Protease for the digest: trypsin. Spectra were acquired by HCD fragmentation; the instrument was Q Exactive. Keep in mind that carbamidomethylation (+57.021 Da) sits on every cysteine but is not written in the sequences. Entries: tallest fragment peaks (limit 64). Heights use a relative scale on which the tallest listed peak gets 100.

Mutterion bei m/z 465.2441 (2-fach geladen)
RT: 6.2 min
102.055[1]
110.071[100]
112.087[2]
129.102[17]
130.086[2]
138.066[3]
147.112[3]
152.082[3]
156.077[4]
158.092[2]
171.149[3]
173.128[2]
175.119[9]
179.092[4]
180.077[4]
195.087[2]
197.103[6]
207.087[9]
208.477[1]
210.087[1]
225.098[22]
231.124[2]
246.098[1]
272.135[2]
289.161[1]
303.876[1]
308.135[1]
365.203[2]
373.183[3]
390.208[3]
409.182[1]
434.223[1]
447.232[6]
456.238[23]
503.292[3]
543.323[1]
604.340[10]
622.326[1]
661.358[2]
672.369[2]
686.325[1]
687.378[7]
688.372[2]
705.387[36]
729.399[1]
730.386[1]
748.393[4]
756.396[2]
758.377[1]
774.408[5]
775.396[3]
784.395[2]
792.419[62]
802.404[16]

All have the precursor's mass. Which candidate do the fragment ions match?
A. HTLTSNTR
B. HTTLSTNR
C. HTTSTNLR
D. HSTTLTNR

Select D (HSTTLTNR).

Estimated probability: 99%
Ions assigned: y1 at 175.119; y2 at 289.161; y3 at 390.208; y4 at 503.292; y5 at 604.340; y6 at 705.387; y7 at 792.419; b2 at 225.098; y1-NH3 at 158.092; y2-NH3 at 272.135; y3-NH3 at 373.183; y6-H2O at 687.378; y7-H2O at 774.408; y7-NH3 at 775.396; b2-H2O at 207.087; b3-H2O at 308.135; b4-H2O at 409.182; a2 at 197.103; p-H2O 2+ at 456.238; imm H at 110.071; imm R-NH3 at 112.087